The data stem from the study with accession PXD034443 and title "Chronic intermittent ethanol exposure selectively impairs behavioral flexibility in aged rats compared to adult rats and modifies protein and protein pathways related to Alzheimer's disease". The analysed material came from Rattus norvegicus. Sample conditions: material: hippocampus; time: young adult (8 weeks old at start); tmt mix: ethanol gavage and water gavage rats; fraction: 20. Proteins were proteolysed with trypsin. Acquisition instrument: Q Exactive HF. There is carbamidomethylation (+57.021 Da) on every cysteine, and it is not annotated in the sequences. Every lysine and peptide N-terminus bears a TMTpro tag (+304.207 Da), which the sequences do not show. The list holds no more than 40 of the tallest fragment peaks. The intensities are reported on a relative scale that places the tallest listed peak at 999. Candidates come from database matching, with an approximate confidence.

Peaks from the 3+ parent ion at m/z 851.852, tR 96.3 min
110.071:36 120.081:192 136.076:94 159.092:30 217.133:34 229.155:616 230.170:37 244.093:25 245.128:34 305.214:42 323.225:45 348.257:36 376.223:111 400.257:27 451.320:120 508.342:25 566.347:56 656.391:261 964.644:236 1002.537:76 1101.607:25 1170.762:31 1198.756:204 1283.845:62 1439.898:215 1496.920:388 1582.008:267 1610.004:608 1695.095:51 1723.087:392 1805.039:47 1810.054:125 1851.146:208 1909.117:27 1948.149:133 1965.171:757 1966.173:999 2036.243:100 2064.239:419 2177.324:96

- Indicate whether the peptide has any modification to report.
  No, nothing to report.

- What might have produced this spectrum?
    NLKPHIQGIIQDVIFPL, 99%

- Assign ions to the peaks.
  - H immonium, 110.071
- F immonium, 120.081
- internal FP-CO, 217.133
- y2, 229.155
- internal QD, 244.093
- internal FP, 245.128
- whole tag, 305.214
- y3, 376.223
- b3, 964.644
- a5, 1170.762
- b5, 1198.756
- b7, 1439.898
- b8, 1496.920
- a9, 1582.008
- b9, 1610.004
- a10, 1695.095
- b10, 1723.087
- b11, 1851.146
- b12-H2O, 1948.149
- b12, 1966.173

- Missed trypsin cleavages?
  No site was missed.

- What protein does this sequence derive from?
  Importin 7 (Predicted), isoform CRA_c (Ipo7, A6I801), residues 341 to 357; it is shared, with other genes numbering 1.

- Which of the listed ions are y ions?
  y2 and y3.